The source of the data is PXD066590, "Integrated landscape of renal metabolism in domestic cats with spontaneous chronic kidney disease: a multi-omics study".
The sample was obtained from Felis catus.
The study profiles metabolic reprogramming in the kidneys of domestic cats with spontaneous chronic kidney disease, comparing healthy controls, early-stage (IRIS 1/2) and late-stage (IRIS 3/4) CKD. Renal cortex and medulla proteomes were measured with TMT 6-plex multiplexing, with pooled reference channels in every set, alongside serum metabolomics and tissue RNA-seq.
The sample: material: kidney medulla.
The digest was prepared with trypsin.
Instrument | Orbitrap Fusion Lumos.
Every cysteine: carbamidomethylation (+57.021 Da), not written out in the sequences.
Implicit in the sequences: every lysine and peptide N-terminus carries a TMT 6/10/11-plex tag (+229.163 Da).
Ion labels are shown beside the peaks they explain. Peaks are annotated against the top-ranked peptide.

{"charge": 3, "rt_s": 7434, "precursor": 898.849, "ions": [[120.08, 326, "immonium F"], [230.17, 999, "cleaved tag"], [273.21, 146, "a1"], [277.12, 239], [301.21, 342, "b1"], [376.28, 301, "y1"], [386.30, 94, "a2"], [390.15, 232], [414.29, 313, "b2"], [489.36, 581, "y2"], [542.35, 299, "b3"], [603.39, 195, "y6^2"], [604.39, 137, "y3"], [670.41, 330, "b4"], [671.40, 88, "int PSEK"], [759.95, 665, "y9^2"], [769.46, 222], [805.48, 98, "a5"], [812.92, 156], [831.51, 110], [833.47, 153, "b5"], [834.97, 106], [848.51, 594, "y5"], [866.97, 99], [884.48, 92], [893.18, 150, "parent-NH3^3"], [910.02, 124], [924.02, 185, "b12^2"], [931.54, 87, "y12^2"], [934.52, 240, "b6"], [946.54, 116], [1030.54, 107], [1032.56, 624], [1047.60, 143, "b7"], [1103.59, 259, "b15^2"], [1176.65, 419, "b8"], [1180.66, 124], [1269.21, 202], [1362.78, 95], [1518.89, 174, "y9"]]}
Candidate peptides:
1. ALQQYTLEPSEKPFDLK (confident, 99%)
Bond coverage: 13 of 16
Protein match: Coatomer subunit gamma (COPG1, A0ABI7WWC1)
Position in protein: 561-577
Taxon: Felis catus
Measured neutral mass: 2693.525 Da
Residues the ladder does not order: P9-E11, P13-F14